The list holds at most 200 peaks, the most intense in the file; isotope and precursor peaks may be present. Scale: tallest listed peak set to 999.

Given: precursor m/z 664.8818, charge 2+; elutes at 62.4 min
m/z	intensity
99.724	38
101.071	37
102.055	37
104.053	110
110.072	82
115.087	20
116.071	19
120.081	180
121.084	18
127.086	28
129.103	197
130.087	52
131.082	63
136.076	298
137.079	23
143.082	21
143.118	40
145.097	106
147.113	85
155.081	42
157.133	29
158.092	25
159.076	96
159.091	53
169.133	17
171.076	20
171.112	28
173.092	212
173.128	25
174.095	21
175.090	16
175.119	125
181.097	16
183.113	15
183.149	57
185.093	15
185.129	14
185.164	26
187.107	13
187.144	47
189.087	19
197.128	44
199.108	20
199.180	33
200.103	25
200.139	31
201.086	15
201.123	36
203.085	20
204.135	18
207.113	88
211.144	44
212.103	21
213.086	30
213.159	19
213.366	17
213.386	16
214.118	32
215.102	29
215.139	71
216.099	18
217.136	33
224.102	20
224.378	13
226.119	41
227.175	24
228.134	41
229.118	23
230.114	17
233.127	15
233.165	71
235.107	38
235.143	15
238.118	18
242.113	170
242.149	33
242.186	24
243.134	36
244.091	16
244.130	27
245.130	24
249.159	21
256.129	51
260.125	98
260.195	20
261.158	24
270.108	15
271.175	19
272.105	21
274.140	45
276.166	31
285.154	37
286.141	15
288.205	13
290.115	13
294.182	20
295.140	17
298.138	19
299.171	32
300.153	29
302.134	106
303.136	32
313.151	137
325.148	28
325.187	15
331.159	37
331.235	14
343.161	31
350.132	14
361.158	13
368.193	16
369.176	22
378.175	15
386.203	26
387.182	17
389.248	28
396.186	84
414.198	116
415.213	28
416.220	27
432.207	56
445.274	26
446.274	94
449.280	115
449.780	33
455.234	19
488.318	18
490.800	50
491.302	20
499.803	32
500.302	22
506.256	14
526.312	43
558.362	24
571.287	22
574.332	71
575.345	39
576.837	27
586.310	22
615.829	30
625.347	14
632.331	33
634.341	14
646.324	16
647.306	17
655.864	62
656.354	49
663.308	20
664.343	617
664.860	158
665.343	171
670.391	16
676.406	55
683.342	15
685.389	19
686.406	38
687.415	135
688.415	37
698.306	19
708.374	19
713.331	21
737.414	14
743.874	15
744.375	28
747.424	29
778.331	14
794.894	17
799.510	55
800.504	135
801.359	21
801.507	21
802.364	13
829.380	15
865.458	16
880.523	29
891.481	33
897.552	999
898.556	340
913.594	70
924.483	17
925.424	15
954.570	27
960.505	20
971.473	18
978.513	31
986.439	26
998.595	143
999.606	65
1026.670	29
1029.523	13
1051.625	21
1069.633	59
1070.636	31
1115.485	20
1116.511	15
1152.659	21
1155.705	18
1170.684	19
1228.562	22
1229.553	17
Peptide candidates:
1. SATATPILQGITR (prob. 0.99)
Mods: none | Precursor mass error: +2.3 ppm | Matched intensity: 48% | Bonds covered: 11 of 12 | Source protein: DNA-directed RNA polymerase subunit beta' (rpoC, A0ABY0U333) | Protein positions: 1342-1354 | Cleavage: one end was not made by the enzyme | Order not fixed by the main ion series: S1-A2
Marked peaks: [(897.55, "y8"), (898.56, "y8 isotope"), (173.09, "int. AT"), (242.11, "b3-H2O"), (998.60, "y9"), (313.15, "b4-H2O"), (687.42, "y6"), (800.50, "y7"), (175.12, "y1"), (414.20, "b5-H2O"), (449.28, "y8++"), (145.10, "int. AT-CO"), (260.13, "b3"), (159.08, "b2"), (446.27, "y4"), (574.33, "y5"), (215.14, "int. IT"), (999.61, "y9 isotope"), (131.08, "a2"), (655.86, "p-H2O++"), (1069.63, "y10"), (183.15, "int. PI-CO"), (432.21, "b5"), (256.13, "int. TAT-H2O"), (490.80, "y9-H2O++"), (187.14, "int. IT-CO"), (274.14, "int. TAT"), (197.13, "int. IT-H2O"), (211.14, "int. PI"), (526.31, "y10-H2O++"), (155.08, "int. AT-H2O"), (226.12, "int. ATA-H2O"), (143.12, "int. GI-CO"), (101.07, "imm. Q"), (331.16, "b4"), (688.42, "y6 isotope"), (242.15, "int. LQ"), (449.78, "y8++ isotope"), (199.18, "int. IL-CO"), (499.80, "y9++"), (299.17, "int. LQG"), (1070.64, "y10 isotope"), (276.17, "y2"), (880.52, "y8-NH3"), (389.25, "y3"), (171.11, "int. GI"), (576.84, "y11-H2O++"), (244.13, "int. ATA"), (158.09, "y1-NH3"), (227.18, "int. IL"), (500.30, "y9++ isotope"), (1051.63, "y10-H2O"), (801.51, "y7 isotope"), (174.10, "int. AT isotope"), (1152.66, "y11-H2O"), (199.11, "int. TP"), (491.30, "y9-H2O++ isotope"), (1170.68, "y11"), (670.39, "y6-NH3"), (181.10, "int. TP-H2O"), (737.41, "b8-H2O")]

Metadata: The biological source of the sample is Maribacter sp. MAR_2009_72. Recorded for this sample: strain: MAR_2009_72 (DSM 29384); material: cells; medium: HaHa_100V with 0.3 g/L casamino acids; treatment: galactose; dose: 2 g/L; time: harvest at OD600 0.25. Proteins were subjected to digestion with trypsin. For these measurements the instrument was Q Exactive HF and fragmentation was done by HCD.